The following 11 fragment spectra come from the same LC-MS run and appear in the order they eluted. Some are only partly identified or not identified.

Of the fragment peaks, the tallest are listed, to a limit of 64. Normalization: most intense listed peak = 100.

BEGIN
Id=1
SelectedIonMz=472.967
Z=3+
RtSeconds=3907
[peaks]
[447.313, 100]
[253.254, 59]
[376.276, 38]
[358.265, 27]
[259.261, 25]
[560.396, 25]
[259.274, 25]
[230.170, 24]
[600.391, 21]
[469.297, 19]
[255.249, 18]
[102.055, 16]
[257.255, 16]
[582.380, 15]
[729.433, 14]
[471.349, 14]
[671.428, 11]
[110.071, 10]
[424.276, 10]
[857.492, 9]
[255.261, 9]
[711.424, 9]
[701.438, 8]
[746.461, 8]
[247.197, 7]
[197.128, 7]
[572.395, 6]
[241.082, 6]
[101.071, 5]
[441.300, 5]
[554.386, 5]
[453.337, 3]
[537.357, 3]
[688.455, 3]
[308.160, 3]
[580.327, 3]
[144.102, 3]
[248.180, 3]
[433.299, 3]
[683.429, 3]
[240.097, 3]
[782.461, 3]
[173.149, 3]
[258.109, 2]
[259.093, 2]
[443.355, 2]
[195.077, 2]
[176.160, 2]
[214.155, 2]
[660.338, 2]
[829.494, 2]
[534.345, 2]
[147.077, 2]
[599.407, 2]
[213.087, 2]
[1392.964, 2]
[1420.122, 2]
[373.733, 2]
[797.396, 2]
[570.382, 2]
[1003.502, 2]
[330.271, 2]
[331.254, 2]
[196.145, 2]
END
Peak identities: 376.276 (y1) | 447.313 (y2) | 560.396 (y3) | 688.455 (y4) | 471.349 (b2) | 600.391 (b3) | 729.433 (b4) | 857.492 (b5) | 358.265 (y1-H2O) | 671.428 (y4-NH3) | 453.337 (b2-H2O) | 582.380 (b3-H2O) | 711.424 (b4-H2O) | 330.271 (a1) | 443.355 (a2) | 572.395 (a3) | 701.438 (a4) | 829.494 (a5) | 240.097 (int(EQ-H2O)) | 241.082 (int(EE-H2O)) | 258.109 (int(EQ)) | 259.093 (int(EE)) | 101.071 (imm. Q) | 102.055 (imm. E) | 230.170 (cleaved tag)
Assignment: K[TMT6plex]LEEQIAK[TMT6plex]
Estimated confidence: 0.85
Next best: [TMT6plex]-KLEEQIAK[TMT6plex] (confidence 0.10)
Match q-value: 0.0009
From protein: Superoxide dismutase, Cu-Zn family (MGAL_10B006249, A0A8B6H5V4)

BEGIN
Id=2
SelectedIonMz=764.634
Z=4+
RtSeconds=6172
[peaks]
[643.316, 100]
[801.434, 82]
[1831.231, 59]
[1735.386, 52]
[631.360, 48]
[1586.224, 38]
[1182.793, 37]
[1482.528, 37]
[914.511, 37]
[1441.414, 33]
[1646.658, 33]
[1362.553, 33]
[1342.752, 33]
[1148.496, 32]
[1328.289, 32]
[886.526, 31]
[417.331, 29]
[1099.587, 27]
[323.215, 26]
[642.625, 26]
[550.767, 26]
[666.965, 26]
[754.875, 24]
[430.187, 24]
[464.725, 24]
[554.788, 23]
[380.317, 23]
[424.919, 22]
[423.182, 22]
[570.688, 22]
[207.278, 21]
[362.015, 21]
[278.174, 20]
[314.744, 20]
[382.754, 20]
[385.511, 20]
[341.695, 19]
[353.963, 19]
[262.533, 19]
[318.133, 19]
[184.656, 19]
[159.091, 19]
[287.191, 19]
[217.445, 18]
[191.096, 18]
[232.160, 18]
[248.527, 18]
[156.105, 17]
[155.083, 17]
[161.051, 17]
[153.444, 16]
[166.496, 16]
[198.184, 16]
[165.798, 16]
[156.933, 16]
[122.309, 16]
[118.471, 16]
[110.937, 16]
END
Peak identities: 643.316 (y6) | 287.191 (b1) | 631.360 (b5) | 801.434 (b7) | 914.511 (b8) | 1099.587 (b10)
Assignment: [TMT6plex]-GISGSP[Oxidation]GLQGPP[Oxidation]GPQGPNGPLGNDGPQGER
Estimated confidence: 0.30
Next best: other (confidence 0.70)

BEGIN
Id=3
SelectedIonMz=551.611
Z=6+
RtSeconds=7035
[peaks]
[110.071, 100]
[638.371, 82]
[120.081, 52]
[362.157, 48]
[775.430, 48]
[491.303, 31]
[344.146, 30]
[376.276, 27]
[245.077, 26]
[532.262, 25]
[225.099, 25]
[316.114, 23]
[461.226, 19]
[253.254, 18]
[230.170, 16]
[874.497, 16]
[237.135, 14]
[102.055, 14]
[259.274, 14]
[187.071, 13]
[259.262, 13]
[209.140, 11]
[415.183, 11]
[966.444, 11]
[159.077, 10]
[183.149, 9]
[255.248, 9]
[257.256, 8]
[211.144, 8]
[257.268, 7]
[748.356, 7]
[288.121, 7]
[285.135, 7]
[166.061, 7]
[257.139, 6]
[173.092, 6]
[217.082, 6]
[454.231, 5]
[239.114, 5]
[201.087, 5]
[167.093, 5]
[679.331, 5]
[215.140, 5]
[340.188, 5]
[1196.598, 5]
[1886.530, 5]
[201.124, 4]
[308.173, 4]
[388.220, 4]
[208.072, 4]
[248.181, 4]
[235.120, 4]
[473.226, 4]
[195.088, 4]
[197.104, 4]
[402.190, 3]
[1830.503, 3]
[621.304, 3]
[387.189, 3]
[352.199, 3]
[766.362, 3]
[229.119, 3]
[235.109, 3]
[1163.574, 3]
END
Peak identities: 376.276 (y1) | 491.303 (y2) | 638.371 (y3) | 775.430 (y4) | 388.220 (y4 2+) | 874.497 (y5) | 225.099 (b2) | 362.157 (b3) | 461.226 (b4) | 532.262 (b5) | 679.331 (b6) | 766.362 (b7) | 966.444 (b9) | 344.146 (b3-H2O) | 748.356 (b7-H2O) | 197.104 (a2) | 159.077 (int(SA)) | 173.092 (int(AE-CO)) | 183.149 (int(PI-CO)) | 187.071 (int(AD)) | 201.087 (int(AE)) | 201.124 (int(EV-CO)) | 209.140 (int(HV-CO)) | 211.144 (int(PI)) | 215.140 (int(LT)) | 217.082 (int(DE-CO)) | 229.119 (int(EV)) | 235.109 (int(FS)) | 235.120 (int(HP)) | 237.135 (int(HV)) | 239.114 (int(TH)) | 245.077 (int(DE)) | 257.139 (int(HF-CO)) | 285.135 (int(HF)) | 288.121 (int(SAE)) | 308.173 (int(HVA)) | 316.114 (int(ADE)) | 340.188 (int(PIE)) | 352.199 (int(LTH)) | 415.183 (int(VADE)) | 454.231 (int(PIEN)) | 102.055 (imm. E) | 110.071 (imm. H) | 120.081 (imm. F) | 230.170 (cleaved tag)
Assignment: SHHVAFSAELTHPIENM[Oxidation]VADEVVHFDK[TMT6plex]
Estimated confidence: 0.75
Next best: SHHVAFSAELTHP[Oxidation]IENMVADEVVHFDK[TMT6plex] (confidence 0.15)
From protein: C1q domain-containing protein (MGAL_10B068460, A0A8B6BRR3)

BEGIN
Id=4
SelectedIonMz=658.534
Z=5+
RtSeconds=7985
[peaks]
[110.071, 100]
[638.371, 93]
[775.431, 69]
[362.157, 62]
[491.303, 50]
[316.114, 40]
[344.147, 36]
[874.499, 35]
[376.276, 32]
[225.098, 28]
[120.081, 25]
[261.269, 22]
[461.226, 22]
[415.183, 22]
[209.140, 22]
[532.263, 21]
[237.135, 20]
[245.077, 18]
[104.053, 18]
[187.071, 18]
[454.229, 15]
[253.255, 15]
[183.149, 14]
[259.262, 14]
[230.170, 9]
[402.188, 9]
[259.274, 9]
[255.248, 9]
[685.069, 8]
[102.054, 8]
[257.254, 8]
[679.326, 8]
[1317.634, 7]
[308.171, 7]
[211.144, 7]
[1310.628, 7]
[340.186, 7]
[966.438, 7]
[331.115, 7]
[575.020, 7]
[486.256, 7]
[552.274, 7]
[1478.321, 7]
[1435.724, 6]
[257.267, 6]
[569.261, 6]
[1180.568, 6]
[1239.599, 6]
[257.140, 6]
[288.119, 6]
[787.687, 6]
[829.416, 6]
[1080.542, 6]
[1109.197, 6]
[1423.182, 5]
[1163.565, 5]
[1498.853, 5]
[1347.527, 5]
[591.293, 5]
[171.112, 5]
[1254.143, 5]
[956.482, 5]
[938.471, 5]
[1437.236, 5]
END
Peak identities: 376.276 (y1) | 491.303 (y2) | 638.371 (y3) | 775.431 (y4) | 874.499 (y5) | 225.098 (b2) | 362.157 (b3) | 461.226 (b4) | 532.263 (b5) | 679.326 (b6) | 966.438 (b9) | 1180.568 (b11) | 1317.634 (b12) | 344.147 (b3-H2O) | 171.112 (int(VA)) | 183.149 (int(PI-CO)) | 187.071 (int(AD)) | 209.140 (int(HV-CO)) | 211.144 (int(PI)) | 237.135 (int(HV)) | 245.077 (int(DE)) | 288.119 (int(SAE)) | 308.171 (int(HVA)) | 316.114 (int(ADE)) | 340.186 (int(PIE)) | 415.183 (int(VADE)) | 454.229 (int(PIEN)) | 102.054 (imm. E) | 104.053 (imm. M) | 110.071 (imm. H) | 120.081 (imm. F) | 230.170 (cleaved tag)
Assignment: SHHVAFSAELTHPIENMVADEVVHFDK[TMT6plex]
Estimated confidence: 0.99
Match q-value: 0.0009
From protein: C1q domain-containing protein (MGAL_10B068460, A0A8B6BRR3)

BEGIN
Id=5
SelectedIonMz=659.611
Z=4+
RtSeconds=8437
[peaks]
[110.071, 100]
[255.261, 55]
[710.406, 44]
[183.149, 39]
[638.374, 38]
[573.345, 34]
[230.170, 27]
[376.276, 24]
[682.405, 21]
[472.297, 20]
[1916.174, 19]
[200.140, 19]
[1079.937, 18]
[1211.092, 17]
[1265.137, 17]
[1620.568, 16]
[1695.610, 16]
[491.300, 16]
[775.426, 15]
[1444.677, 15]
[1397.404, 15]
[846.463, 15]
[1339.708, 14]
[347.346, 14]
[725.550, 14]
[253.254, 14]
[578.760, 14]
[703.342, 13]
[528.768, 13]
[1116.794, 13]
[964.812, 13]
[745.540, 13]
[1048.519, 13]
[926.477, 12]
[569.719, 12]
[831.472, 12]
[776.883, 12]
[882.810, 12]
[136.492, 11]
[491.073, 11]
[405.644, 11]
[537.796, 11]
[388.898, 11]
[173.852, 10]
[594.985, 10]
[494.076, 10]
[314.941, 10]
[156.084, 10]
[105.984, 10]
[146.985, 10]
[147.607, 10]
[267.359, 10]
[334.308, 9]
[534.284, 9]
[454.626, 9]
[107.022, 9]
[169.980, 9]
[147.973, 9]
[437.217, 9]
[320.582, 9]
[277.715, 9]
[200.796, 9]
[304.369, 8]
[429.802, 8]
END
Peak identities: 376.276 (y1) | 491.300 (y2) | 638.374 (y3) | 775.426 (y4) | 846.463 (y5) | 472.297 (b2) | 573.345 (b3) | 710.406 (b4) | 682.405 (a4) | 110.071 (imm. H) | 230.170 (cleaved tag)
Assignment: [TMT6plex]-ELTHPIENIAAEEIAHFDK[TMT6plex]
Estimated confidence: 0.90
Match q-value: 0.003
Termini: one end was not made by the enzyme

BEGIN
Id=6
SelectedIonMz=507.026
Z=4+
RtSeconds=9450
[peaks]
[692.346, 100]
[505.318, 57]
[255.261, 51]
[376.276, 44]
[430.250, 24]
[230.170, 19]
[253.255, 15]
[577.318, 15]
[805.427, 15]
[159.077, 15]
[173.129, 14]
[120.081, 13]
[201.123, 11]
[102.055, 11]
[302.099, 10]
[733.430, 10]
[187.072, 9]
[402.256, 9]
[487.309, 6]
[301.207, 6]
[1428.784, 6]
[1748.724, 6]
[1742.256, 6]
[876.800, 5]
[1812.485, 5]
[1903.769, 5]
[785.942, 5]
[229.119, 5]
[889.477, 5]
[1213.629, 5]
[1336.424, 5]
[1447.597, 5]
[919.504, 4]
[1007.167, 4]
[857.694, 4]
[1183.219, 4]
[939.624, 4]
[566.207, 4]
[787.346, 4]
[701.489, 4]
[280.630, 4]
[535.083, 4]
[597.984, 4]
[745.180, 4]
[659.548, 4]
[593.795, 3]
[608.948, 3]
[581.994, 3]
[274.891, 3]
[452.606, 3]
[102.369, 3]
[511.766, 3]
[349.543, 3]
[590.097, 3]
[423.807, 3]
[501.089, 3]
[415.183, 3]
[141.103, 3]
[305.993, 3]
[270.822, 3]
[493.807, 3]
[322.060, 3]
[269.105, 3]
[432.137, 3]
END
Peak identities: 376.276 (y1) | 505.318 (y2) | 733.430 (y4) | 301.207 (b1) | 430.250 (b2) | 577.318 (b3) | 692.346 (b4) | 805.427 (b5) | 487.309 (y2-H2O) | 402.256 (a2) | 159.077 (int(N[Deamidated]A-CO)) | 173.129 (int(SL-CO)) | 187.072 (int(N[Deamidated]A)) | 201.123 (int(SL)) | 229.119 (int(DL)) | 302.099 (int(N[Deamidated]AD)) | 415.183 (int(LN[Deamidated]AD)) | 102.055 (imm. E) | 120.081 (imm. F) | 230.170 (cleaved tag)
Assignment: [TMT6plex]-AEFDLTSLN[Deamidated]ADLEK[TMT6plex]
Estimated confidence: 0.90

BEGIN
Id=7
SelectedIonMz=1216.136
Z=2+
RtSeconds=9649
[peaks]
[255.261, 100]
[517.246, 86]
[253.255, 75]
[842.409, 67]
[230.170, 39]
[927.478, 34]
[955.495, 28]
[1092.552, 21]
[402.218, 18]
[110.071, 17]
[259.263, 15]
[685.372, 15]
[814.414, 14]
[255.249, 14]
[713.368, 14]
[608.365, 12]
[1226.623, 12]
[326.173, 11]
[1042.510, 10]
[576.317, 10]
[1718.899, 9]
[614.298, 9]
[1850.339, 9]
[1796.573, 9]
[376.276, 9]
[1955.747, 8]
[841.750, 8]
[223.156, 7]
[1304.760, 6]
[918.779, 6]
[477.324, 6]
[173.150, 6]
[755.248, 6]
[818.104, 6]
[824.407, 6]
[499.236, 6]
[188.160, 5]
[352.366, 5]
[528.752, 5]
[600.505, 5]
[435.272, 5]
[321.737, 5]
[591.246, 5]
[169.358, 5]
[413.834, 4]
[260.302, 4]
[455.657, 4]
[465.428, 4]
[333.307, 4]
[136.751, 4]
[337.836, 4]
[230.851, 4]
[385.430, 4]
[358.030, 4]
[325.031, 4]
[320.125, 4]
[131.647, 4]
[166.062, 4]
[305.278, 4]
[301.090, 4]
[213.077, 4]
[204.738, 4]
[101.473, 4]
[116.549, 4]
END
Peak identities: 376.276 (y1) | 477.324 (y2) | 608.365 (y3) | 927.478 (y6) | 1042.510 (y7) | 1226.623 (y9) | 1718.899 (y13) | 402.218 (b2) | 517.246 (b3) | 614.298 (b4) | 713.368 (b5) | 842.409 (b6) | 955.495 (b7) | 1092.552 (b8) | 499.236 (b3-H2O) | 685.372 (a5) | 814.414 (a6) | 320.125 (int(N[Deamidated]GF)) | 326.173 (int(PVE)) | 435.272 (int(IHIA)) | 576.317 (int(PVEIH)) | 110.071 (imm. H) | 230.170 (cleaved tag)
Assignment: [TMT6plex]-GDDPVEIHIALN[Deamidated]GFDMTK[TMT6plex]
Estimated confidence: 0.99
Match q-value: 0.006

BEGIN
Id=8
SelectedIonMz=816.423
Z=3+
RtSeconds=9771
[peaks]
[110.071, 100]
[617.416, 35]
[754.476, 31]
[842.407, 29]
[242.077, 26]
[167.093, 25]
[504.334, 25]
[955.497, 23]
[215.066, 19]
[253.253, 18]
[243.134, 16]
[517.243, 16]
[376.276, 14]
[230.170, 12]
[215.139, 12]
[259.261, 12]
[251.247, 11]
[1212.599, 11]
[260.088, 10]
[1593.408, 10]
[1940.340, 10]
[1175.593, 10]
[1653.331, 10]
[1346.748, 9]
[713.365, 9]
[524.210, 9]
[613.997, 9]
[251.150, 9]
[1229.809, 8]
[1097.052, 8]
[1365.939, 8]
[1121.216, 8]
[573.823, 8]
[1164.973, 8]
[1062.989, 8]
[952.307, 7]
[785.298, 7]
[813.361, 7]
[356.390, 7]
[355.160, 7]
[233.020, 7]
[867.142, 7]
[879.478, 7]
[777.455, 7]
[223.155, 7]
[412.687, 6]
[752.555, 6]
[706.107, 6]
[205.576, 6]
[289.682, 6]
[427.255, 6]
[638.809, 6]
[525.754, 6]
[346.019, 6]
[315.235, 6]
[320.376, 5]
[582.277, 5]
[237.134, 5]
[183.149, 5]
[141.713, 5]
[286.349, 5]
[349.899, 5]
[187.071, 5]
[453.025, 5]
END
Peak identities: 376.276 (y1) | 517.243 (b3) | 713.365 (b5) | 842.407 (b6) | 955.497 (b7) | 879.478 (y6-CH4SO) | 110.071 (imm. H) | 230.170 (cleaved tag)
Assignment: [TMT6plex]-GDDPVEIHIALN[Deamidated]GFDM[Oxidation]TK[TMT6plex]
Estimated confidence: 0.40
Next best: other (confidence 0.60)

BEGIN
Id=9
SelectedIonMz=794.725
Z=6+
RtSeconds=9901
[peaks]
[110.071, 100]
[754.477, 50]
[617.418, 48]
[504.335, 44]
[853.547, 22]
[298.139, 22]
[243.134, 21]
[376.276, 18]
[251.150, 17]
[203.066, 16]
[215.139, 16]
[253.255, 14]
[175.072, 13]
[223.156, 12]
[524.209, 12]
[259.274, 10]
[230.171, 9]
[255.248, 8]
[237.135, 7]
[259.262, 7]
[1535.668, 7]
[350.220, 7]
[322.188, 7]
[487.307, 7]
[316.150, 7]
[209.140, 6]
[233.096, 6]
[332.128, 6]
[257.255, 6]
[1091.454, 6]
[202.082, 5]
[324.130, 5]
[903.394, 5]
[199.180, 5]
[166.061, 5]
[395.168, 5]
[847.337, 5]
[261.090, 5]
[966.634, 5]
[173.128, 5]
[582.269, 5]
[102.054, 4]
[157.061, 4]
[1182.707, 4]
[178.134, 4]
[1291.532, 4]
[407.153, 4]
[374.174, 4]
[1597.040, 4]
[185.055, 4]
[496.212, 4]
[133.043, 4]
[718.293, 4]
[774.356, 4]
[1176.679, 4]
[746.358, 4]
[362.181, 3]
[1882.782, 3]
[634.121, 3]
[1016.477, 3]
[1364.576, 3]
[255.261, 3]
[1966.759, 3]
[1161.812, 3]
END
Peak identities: 376.276 (y1) | 504.335 (y2) | 617.418 (y3) | 754.477 (y4) | 853.547 (y5) | 966.634 (y6) | 1182.707 (y8) | 203.066 (b2) | 316.150 (b3) | 487.307 (y2-NH3) | 185.055 (b2-H2O) | 298.139 (b3-H2O) | 175.072 (a2) | 202.082 (int(SN)) | 209.140 (int(HV-CO)) | 215.139 (int(LE-CO)) | 223.156 (int(LH-CO)) | 233.096 (int(EM-CO)) | 237.135 (int(HV)) | 243.134 (int(LE)) | 251.150 (int(LH)) | 261.090 (int(EM)) | 322.188 (int(ALH)) | 324.130 (int(HAD)) | 332.128 (int(EMA)) | 350.220 (int(LHV)) | 374.174 (int(LEM)) | 395.168 (int(HADA)) | 102.054 (imm. E) | 110.071 (imm. H) | 133.043 (imm. C(cam)) | 230.171 (cleaved tag)
Assignment: DSILEMALHVNDHDEMIIHADAEHLELGC[Carbamidomethyl]ASNSEIVHLQK[TMT6plex]
Estimated confidence: 0.60
Next best: other (confidence 0.40)

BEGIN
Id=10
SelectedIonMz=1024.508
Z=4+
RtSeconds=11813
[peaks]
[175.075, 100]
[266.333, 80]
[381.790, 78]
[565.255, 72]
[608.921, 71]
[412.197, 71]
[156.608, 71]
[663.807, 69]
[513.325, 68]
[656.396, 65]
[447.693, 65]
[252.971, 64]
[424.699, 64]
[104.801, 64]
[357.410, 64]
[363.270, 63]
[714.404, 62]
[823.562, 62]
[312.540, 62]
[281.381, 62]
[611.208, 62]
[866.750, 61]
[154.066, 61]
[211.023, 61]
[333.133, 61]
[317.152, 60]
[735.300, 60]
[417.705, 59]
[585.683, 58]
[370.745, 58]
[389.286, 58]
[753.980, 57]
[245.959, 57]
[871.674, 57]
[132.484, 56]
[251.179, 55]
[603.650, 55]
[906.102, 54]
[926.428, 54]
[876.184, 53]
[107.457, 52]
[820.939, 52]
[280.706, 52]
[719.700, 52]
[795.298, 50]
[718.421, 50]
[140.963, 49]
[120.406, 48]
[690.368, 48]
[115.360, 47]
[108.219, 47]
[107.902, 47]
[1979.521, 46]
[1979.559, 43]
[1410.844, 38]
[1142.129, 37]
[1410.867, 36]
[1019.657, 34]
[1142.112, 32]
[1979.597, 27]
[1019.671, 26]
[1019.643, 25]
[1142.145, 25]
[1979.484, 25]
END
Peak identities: 718.421 (y4) | 714.404 (b9-H2O 2+)
Assignment: [TMT6plex]-M[Oxidation]EASHTK[TMT6plex]SVEEVLDFFNVGEESGYTDDQVK[TMT6plex] at M+1
Estimated confidence: 0.60
Next best: [TMT6plex]-ALNWMRNHYGNVPIYITENGISDRNGSLHDDHR at M+1 (confidence 0.05); other (confidence 0.35)

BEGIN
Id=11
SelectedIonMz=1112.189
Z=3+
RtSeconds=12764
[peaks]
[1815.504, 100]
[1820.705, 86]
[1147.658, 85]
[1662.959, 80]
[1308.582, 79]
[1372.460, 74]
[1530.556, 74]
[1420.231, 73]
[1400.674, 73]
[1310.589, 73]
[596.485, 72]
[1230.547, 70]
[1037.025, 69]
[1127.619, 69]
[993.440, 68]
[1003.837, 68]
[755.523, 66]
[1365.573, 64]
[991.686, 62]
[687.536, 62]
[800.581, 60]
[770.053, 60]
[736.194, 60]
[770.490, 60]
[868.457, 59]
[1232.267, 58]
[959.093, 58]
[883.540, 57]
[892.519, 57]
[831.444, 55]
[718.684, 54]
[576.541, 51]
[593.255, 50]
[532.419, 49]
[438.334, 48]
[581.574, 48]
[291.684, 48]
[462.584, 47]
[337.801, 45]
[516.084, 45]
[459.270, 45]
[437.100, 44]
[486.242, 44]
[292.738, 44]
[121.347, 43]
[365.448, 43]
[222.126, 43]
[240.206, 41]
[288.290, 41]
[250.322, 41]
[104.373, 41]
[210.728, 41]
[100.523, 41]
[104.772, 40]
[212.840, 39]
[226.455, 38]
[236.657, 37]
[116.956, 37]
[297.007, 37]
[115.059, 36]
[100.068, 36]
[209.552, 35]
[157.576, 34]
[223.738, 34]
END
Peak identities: no ion series assigned
Assignment: [TMT6plex]-NQNC[Carbamidomethyl]PHGRPMVM[Oxidation]YMIPTSYETRSYR at M+1
Estimated confidence: 0.15
Next best: [TMT6plex]-QDFFTC[Carbamidomethyl]LMGC[Carbamidomethyl]NPN[Deamidated]QNVFNFANLIPSR (confidence 0.10); [TMT6plex]-Q[Deamidated]DFFTC[Carbamidomethyl]LMGC[Carbamidomethyl]NPNQNVFNFANLIPSR (confidence 0.10); [TMT6plex]-QDFFTC[Carbamidomethyl]LMGC[Carbamidomethyl]NPNQN[Deamidated]VFNFANLIPSR (confidence 0.10); other (confidence 0.55)

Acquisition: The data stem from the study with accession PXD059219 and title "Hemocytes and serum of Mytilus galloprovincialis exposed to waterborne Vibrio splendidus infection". Source organism: Mytilus galloprovincialis. Hemolymph pools centrifuged into hemocytes and serum; urea/thiourea/CHAPS lysis, acetone precipitation, TCEP/IAA, trypsin digestion; TMT-10plex labelling (5 control, 5 infected), high-pH reversed-phase fractionation into 8 fractions; nanoLC-MS/MS on LTQ-Orbitrap Elite. Protease for the digest: trypsin. Spectrometer: LTQ Orbitrap Elite.